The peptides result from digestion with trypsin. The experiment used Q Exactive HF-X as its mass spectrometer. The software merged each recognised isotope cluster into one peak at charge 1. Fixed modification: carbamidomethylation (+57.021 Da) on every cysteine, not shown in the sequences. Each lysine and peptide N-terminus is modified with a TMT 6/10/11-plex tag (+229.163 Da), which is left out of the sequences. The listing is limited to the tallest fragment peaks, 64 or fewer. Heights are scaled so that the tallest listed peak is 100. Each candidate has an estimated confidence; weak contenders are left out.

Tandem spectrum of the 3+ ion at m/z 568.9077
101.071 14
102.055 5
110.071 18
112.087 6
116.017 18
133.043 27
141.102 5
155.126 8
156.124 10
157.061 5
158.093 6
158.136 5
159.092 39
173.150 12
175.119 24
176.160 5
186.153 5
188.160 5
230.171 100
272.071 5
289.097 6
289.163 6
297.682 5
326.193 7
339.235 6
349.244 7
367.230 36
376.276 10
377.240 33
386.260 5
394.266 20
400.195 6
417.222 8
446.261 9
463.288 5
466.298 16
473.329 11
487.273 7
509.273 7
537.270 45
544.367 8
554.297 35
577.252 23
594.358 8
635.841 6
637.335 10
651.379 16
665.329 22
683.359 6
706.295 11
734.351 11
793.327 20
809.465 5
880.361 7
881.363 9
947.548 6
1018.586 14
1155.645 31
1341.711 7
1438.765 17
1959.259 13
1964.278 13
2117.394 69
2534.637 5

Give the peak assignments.
y1+ +R at 175.119, y2+ +N at 289.163, y3+ +Q at 417.222, y4+ +C at 577.252, y5+ +E at 706.295, y6+ +S at 793.327, y7+ +S at 880.361, b1+ +F at 377.240, b2+ +C at 537.270, b3+ +Q at 665.329, y1-NH3+ at 158.093, y3-NH3+ at 400.195, a1+ at 349.244, a2+ at 509.273, a3+ at 637.335, Q immonium at 101.071, E immonium at 102.055, R-NH3 immonium at 112.087, C(cam) immonium at 133.043, cleaved tag at 230.171

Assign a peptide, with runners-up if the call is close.
FCQCSSECQNR (99%)

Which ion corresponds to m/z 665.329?
The ion observed at m/z 665.329 is b3+. It represents the first 3 residues (FCQ), charge 1+.